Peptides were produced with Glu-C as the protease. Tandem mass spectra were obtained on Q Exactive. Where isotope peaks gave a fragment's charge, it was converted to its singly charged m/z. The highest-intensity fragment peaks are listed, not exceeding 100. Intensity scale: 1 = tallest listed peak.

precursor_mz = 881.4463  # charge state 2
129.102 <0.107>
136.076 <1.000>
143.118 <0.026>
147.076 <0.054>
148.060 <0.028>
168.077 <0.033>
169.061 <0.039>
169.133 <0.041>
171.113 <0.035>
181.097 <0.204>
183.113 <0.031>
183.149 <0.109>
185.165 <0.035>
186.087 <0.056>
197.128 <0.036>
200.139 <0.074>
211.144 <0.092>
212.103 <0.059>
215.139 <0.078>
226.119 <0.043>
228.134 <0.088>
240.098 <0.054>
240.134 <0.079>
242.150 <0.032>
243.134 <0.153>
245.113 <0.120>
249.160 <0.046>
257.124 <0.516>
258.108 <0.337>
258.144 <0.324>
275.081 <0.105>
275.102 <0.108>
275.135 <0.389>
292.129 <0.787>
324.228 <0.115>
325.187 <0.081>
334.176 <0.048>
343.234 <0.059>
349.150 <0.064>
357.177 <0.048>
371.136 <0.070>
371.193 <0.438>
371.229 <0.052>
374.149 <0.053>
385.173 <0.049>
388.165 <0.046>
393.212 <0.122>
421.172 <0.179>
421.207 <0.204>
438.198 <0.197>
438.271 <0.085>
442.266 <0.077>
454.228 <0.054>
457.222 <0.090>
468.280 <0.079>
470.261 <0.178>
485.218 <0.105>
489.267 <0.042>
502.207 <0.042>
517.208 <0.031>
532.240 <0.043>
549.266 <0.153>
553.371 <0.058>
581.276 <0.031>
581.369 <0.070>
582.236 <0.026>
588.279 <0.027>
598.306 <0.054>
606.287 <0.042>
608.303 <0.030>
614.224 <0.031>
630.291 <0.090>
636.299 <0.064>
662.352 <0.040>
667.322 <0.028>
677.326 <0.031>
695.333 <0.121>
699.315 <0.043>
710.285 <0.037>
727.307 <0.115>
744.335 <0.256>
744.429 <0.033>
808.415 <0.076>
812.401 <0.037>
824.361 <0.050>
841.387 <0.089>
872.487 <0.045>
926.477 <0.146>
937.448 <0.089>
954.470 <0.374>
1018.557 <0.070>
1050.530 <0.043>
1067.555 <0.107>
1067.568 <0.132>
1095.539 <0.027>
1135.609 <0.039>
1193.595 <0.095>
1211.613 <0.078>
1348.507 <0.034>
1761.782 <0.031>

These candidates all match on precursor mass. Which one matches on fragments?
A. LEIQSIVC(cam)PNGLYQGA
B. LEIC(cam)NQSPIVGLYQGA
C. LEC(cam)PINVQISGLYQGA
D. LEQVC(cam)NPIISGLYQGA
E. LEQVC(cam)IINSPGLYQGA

Option D.

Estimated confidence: near certain
Fragment matches:
136.076	imm. Y
143.118	int GL-CO
147.076	y2+
171.113	int GL
183.149	int PI-CO
186.087	int QG
200.139	int QV-CO
211.144	int PI
212.103	int NP
215.139	a2+
228.134	int QV
240.134	int ISG-H2O
243.134	b2+
257.124	y3-H2O+
258.108	y3-NH3+
258.144	int ISG
275.081	int C(cam)N
275.135	y3+
292.129	int YQ
324.228	int PII
325.187	int NPI
334.176	int GLY
349.150	int YQG
357.177	int EQV
371.193	b3+
371.229	int IISG
374.149	int VC(cam)N
388.165	int QVC(cam)
421.172	y4-NH3+
421.207	int SGLY
438.198	y4+
438.271	int NPII
442.266	a4+
468.280	int PIISG
470.261	b4+
485.218	int C(cam)NPI
502.207	int QVC(cam)N
517.208	int EQVC(cam)
581.369	int PIISGL
608.303	y6+
630.291	b5+
677.326	y7-H2O+
695.333	y7+
727.307	b6-NH3+
744.335	b6+
808.415	y8+
824.361	b7-NH3+
841.387	b7+
926.477	a8+
937.448	b8-NH3+
954.470	b8+
1018.557	y10+
1050.530	b9-NH3+
1067.555	b9+
1193.595	b11-H2O+
1211.613	b11+